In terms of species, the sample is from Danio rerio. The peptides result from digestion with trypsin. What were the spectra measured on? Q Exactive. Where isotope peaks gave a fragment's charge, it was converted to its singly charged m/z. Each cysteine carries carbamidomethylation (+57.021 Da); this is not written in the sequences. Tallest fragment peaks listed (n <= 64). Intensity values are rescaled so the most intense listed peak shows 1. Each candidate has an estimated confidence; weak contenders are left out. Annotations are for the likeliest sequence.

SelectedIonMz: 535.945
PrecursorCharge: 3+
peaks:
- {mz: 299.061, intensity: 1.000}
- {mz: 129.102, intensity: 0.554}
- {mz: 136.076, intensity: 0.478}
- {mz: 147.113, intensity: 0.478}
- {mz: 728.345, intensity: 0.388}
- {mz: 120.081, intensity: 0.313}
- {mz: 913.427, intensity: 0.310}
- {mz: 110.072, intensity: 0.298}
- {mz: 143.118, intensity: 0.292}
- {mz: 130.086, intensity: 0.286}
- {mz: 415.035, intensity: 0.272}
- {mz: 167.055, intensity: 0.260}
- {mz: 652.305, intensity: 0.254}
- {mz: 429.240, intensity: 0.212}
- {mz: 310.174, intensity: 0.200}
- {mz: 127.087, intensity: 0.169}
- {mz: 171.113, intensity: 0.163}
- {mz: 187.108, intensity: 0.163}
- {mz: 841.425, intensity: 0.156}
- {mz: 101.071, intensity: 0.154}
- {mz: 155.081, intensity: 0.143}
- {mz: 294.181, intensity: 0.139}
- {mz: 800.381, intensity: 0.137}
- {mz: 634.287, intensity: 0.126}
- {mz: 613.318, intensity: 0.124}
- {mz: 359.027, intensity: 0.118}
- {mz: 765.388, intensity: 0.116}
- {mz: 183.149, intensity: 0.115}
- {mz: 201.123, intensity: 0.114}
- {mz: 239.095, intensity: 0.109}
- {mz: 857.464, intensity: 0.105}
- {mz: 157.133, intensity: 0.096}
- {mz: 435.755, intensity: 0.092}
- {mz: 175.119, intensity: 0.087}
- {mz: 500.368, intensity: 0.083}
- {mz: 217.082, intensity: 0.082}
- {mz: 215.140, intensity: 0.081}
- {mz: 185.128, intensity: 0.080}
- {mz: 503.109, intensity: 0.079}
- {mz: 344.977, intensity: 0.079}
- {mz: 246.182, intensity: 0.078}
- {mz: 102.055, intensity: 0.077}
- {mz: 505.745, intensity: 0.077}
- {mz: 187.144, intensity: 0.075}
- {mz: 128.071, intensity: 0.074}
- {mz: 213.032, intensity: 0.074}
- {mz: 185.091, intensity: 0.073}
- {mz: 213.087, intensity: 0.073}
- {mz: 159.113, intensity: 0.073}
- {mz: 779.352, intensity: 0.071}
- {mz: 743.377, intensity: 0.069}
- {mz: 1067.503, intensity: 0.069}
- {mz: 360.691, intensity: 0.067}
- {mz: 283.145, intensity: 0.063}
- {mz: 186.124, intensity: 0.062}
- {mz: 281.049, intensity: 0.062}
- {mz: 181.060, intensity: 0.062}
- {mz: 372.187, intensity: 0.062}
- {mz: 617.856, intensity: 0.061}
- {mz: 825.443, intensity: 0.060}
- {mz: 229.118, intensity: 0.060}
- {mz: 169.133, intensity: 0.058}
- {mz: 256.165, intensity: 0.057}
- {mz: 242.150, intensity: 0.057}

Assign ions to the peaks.
m/z 147.113: y1
m/z 310.174: y2
m/z 613.318: y5
m/z 728.345: y6
m/z 841.425: y7
m/z 242.150: b2
m/z 652.305: b6
m/z 765.388: b7
m/z 129.102: y1-H2O
m/z 130.086: y1-NH3
m/z 634.287: b6-H2O
m/z 101.071: a1
m/z 102.055: immonium E
m/z 110.072: immonium H
m/z 136.076: immonium Y

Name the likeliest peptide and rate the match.
QLHESGIIDTTTYK
Probability correct: 99%

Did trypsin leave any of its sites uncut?
None.

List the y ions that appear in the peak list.
y1, y2, y5, y6 and y7.

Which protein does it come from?
Epiplakin isoform X1 (eppk1, A0AC58HX54), residues 1193 to 1206.